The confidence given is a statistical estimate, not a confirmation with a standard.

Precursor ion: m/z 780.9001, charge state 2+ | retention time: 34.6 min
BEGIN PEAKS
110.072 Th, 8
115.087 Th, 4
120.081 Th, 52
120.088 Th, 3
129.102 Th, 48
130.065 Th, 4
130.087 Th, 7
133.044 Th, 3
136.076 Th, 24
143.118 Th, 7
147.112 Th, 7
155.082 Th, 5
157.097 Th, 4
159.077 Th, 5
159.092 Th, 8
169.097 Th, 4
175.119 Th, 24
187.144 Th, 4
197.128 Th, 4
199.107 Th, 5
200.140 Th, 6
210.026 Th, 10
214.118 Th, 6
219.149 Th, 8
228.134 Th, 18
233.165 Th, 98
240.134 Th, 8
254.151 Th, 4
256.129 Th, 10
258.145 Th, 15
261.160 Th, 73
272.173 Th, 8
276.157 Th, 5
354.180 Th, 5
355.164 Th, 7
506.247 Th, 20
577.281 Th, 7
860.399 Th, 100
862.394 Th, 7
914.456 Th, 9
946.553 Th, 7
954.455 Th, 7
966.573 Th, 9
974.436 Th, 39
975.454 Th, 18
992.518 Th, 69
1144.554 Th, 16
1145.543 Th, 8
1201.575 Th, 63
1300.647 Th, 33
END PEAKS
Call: IFVGGLNPE[+57.0215]ATEEK, probability 0.75
Observed mass: 1559.786 Da
Identified fragments:
  860.399 y7+
  233.165 a2+
  261.160 b2+
  1201.575 y11+
  120.081 imm. F
  129.102 y1-H2O+
  974.436 y8+
  1300.647 y12+
  506.247 y4+
  228.134 internal-LN
  1144.554 y10+
  258.145 y2-H2O+
  577.281 y5+
  355.164 internal-PE[+57.0215]A
  147.112 y1+
  130.087 y1-NH3+
  214.118 internal-VGG
  200.140 internal-LN-CO
  276.157 y2+
  157.097 internal-VG

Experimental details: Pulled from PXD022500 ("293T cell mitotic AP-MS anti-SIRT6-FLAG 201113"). Sample from Homo sapiens. Paclitaxel-arrested 293T cells lysed, anti-FLAG immunoprecipitation, SDS-PAGE, in-gel tryptic digestion; nano-LC C18 120 min gradient, Q Exactive HF-X DDA, ion trap CID MS/MS; Sequest HT/Proteome Discoverer and SAINT scoring. Sample details: strain: HEK293T; material: cells; treatment: paclitaxel (mitotic arrest); time: mitosis; medium: DMEM with 10% fetal bovine serum; extract: anti-FLAG immunoprecipitation, in-gel digest. The digestion used trypsin. Fragmented by HCD.